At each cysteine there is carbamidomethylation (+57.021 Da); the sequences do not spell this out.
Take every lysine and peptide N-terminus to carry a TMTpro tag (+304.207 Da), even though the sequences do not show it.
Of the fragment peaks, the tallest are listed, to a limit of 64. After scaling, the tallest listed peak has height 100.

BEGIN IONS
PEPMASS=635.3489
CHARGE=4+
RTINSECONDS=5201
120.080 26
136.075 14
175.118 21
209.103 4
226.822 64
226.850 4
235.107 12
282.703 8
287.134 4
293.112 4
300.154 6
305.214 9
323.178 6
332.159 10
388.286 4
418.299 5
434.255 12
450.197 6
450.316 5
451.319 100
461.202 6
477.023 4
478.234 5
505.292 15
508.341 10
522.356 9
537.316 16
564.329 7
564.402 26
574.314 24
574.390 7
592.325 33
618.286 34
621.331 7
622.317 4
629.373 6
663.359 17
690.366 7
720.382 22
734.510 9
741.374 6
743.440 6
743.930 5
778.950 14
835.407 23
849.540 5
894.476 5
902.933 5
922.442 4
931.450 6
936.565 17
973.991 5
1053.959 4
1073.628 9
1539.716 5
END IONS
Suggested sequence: EASAGN[Deamidated]FADLLAHSDGLIK
How sure: 0.99
Molecular formula: C100[13C]14H182N24[15N]4O36 | Monoisotopic mass: 2537.3623 Da | Explained intensity: 60% | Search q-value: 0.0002 | Neutral mass: 2537.366 Da
Fragment ions: 120.080 imm(F); 209.103 int. AH; 282.703 y2²⁺; 287.134 int. ASAG; 300.154 int. ADL; 305.214 whole tag; 434.255 b1; 451.319 y1; 505.292 b2; 537.316 y7²⁺; 564.329 a3; 564.402 y2; 574.314 b3-H2O; 592.325 b3; 629.373 y9²⁺; 663.359 b4; 720.382 b5; 734.510 y4; 778.950 y12²⁺; 835.407 b6; 849.540 y5; 902.933 b15²⁺; 922.442 b16-H2O²⁺; 931.450 b16²⁺; 936.565 y6; 1073.628 y7

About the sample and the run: Digestion enzyme: trypsin. Source instrument: Orbitrap Fusion Lumos.